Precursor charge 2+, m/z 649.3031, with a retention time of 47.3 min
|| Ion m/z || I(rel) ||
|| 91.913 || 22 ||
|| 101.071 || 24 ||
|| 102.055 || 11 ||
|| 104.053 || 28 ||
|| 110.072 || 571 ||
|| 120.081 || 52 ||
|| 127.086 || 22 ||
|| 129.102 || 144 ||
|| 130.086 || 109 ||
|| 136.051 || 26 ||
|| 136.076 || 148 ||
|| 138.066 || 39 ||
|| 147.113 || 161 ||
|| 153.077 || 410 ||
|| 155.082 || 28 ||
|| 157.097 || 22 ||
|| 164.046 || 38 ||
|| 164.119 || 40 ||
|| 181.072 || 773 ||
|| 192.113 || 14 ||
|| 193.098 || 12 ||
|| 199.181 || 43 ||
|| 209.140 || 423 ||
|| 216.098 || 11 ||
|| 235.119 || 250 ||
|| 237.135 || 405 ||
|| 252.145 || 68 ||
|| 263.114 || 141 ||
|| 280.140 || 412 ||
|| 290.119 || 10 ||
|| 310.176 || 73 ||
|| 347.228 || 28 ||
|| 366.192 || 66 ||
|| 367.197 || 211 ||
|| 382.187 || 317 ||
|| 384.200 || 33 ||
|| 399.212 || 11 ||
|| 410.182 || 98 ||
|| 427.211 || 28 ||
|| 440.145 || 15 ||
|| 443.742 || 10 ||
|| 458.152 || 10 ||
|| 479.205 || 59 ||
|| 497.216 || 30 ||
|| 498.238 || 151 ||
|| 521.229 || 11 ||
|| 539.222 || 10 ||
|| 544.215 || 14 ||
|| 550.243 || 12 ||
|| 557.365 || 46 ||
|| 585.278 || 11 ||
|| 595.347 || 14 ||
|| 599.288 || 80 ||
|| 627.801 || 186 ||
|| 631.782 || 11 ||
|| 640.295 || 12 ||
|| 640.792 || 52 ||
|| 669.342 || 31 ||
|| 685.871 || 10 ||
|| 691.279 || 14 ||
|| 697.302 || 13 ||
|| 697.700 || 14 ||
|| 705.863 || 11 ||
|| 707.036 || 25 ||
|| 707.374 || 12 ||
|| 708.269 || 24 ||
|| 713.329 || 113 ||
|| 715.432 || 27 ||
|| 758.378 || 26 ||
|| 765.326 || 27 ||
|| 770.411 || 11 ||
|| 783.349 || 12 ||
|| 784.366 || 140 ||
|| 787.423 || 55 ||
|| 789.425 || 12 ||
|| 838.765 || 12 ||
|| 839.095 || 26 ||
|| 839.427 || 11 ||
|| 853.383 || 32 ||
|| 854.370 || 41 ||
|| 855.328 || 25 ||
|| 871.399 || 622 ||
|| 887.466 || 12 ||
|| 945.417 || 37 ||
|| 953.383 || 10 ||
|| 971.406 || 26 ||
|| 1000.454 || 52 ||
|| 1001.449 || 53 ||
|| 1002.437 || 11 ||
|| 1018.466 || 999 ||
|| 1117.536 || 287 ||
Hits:
#1 [+43.0058]-HVFSANTMGYK	99%
Formula: C57H84N16O17S
Bonds covered: 10 of 10
Neutral mass: 1296.592 Da
Residues whose order the peaks leave open: none
Ion assignments: 147.113 -> y1 +K; 310.176 -> y2 +Y; 367.197 -> y3 +G; 498.238 -> y4 +M; 599.288 -> y5 +T; 713.329 -> y6 +N; 784.366 -> y7 +A; 871.399 -> y8 +S; 1018.466 -> y9 +F; 1117.536 -> y10 +V; 181.072 -> b1 +[+43.0058]-H; 280.140 -> b2 +V; 427.211 -> b3 +F; 585.278 -> b5 +SA; 129.102 -> y1-H2O; 130.086 -> y1-NH3; 853.383 -> y8-H2O; 854.370 -> y8-NH3; 1000.454 -> y9-H2O; 1001.449 -> y9-NH3; 783.349 -> b7-NH3; 971.406 -> b9-NH3; 153.077 -> a1; 252.145 -> a2; 399.212 -> a3; 640.295 -> parent-H2O++; 640.792 -> parent-NH3++; 216.098 -> internal NT; 290.119 -> internal TMG; 104.053 -> imm. M; 110.072 -> imm. H; 120.081 -> imm. F; 136.076 -> imm. Y

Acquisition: This one is from Homo sapiens. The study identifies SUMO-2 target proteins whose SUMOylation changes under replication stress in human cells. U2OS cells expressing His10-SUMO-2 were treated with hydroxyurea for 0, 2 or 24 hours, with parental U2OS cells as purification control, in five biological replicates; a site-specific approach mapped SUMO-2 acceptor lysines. Sample details: strain: U2OS; treatment: untreated; time: 0 h; extract: His10-SUMO-2 conjugate purification (denaturing). Digestion enzyme: trypsin. Fragmented using HCD.